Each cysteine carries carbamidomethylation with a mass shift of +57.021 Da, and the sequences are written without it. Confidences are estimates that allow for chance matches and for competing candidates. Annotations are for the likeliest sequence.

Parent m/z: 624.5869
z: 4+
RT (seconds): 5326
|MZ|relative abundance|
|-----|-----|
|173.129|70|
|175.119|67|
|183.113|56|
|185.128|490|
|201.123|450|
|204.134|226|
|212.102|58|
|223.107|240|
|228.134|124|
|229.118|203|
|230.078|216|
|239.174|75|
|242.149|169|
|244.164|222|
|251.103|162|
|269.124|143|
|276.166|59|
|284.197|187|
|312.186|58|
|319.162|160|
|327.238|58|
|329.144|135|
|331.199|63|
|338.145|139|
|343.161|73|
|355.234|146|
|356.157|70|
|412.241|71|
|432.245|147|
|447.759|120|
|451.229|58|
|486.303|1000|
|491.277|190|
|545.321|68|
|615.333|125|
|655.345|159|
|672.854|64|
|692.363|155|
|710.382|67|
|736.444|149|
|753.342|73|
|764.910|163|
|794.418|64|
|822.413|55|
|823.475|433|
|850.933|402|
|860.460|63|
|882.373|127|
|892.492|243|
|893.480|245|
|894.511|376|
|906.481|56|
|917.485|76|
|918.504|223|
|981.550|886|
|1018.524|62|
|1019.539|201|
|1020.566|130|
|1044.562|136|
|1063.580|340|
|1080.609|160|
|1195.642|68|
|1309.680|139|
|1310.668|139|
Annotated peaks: 175.119 y1+; 276.166 y2+; 486.303 y4+; 312.186 y5++; 736.444 y6+; 412.241 y7++; 894.511 y8+; 447.759 y8++; 981.550 y9+; 491.277 y9++; 1080.609 y10+; 1195.642 y11+; 1309.680 y12+; 655.345 y12++; 893.480 y16++; 185.128 b2+; 284.197 b3+; 355.234 b4+; 710.382 b8+; 823.475 b9+; 1063.580 y10-NH3+; 692.363 b8-H2O+; 892.492 b10-H2O+; 327.238 a4+; 173.129 internal SI-CO; 183.113 internal SI-H2O; 201.123 internal SI; 212.102 internal PN; 223.107 internal SY-CO; 228.134 internal IN; 230.078 internal ND; 242.149 internal AVA; 251.103 internal SY; 269.124 internal PNG; 329.144 internal NDV; 343.161 internal IND; 356.157 internal PNGS
Likeliest peptide: LAVAPNGSISYINDVSASIHPITR (confidence 99%)
Modifications: none
Elemental formula: C110H179N31O35
Calculated monoisotopic mass: 2494.3180 Da
Precursor error: +0.2 ppm
Intensity explained: 69%
Backbone bonds with an ion: 16 of 23
Species: Streptococcus mutans
Measured neutral mass: 2494.318 Da
Residues whose order the peaks leave open: L1-A2, P5-S8, S10-I12, P21-I22

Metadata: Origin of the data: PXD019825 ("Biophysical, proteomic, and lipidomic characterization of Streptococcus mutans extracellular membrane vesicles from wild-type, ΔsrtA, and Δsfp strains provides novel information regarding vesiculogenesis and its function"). This sample is of Streptococcus mutans serotype C origin. Experimental condition: material: cytoplasmic membrane; medium: Terleckyj defined medium; genotype: srtA deletion. The proteins underwent trypsin digestion. The data come from Q Exactive HF.